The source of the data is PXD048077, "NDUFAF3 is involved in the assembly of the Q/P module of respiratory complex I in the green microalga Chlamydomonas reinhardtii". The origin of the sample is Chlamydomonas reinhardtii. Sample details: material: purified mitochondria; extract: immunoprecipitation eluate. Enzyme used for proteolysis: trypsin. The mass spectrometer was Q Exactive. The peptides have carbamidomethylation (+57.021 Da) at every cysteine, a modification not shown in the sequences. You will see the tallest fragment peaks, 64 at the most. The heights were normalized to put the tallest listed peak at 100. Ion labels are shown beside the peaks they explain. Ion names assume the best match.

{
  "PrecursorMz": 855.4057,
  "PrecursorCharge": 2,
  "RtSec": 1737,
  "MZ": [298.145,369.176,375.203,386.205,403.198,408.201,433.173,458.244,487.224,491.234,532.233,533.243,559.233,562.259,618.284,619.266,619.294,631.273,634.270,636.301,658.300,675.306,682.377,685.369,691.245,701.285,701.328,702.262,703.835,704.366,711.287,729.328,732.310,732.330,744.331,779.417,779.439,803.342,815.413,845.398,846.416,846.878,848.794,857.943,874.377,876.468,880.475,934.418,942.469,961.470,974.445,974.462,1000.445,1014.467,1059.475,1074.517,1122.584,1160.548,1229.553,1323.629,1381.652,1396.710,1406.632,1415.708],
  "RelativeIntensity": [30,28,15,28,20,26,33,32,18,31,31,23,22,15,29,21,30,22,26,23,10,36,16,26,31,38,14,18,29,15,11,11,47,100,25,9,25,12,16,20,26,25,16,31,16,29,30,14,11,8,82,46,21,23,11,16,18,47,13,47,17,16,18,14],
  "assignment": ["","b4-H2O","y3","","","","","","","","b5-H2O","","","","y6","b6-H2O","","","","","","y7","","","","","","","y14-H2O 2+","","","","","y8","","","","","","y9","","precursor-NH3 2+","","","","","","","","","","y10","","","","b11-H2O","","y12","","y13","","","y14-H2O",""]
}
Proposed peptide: DVATYSVELGGAGDEAR
Confidence in the match: 99%
Close rivals: none in contention
Modifications: none
Elemental formula: C71H112N20O29
Theoretical neutral mass: 1708.7904 Da
Precursor error: +3.8 ppm
Share of listed intensity explained: 32%
Cleavages seen: 8 of 16
From protein: Uncharacterized protein (CHLRE_02g108300v5, A0A2K3E2T5)
Location: 148-164
Taxon: Chlamydomonas reinhardtii
Measured neutral mass: 1708.797 Da
Order taken from the database: D1-T4, S6-V7, A12-D14, E15-R17